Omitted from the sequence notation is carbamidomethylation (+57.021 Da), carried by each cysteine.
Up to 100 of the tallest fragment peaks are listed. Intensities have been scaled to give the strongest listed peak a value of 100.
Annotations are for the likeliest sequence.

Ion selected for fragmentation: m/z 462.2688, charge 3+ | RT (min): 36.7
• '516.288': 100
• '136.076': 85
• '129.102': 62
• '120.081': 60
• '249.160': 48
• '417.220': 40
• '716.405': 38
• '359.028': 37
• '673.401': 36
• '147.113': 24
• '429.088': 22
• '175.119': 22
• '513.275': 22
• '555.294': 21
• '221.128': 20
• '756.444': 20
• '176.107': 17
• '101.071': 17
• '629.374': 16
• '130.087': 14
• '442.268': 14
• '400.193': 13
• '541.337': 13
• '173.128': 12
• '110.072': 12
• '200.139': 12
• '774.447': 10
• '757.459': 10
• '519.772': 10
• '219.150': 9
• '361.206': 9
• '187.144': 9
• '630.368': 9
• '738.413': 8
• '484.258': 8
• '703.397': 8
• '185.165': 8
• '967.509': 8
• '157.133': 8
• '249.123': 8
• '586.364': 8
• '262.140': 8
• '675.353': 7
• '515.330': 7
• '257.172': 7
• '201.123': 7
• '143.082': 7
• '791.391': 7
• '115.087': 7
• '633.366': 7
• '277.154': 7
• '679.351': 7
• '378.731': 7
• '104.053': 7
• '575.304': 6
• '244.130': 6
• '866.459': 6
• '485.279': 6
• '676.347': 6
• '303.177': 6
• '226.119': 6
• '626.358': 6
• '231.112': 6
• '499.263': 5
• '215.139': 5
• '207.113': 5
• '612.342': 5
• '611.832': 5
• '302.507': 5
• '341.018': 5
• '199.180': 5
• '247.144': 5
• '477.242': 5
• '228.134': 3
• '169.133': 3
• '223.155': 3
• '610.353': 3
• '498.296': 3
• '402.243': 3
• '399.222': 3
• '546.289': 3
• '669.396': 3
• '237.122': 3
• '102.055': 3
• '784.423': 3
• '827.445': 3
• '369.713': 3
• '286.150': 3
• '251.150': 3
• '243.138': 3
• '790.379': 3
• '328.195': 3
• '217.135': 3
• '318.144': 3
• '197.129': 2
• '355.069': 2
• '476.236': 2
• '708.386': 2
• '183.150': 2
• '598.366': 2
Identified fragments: 175.119 = y1 +R; 303.177 = y2 +Q; 417.220 = y3 +N; 516.288 = y4 +V; 629.374 = y5 +I; 716.405 = y6 +S; 200.139 = b2 +AK; 442.268 = b4 +EL; 541.337 = b5 +V; 669.396 = b6 +Q; 286.150 = y2-17; 400.193 = y3-17; 499.263 = y4-17; 612.342 = y5-17; 827.445 = y7-17; 738.413 = b7-18; 369.713 = b7-18(2+); 101.071 = imm. Q; 102.055 = imm. E
Candidate sequences: {"AKELVQSIVNQR": "99%"}
PTMs: none
Theoretical neutral mass: 1383.7834 Da
Precursor error: +0.8 ppm
Share of listed intensity explained: 27%
Cleavages seen: 9 of 11
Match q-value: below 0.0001
Measured neutral mass: 1383.785 Da

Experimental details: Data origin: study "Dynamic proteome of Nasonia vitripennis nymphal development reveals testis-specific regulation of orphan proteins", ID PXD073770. The biological source of the sample is Nasonia vitripennis. Enzymatic digestion was performed using trypsin. Note that the instrument was Q Exactive HF.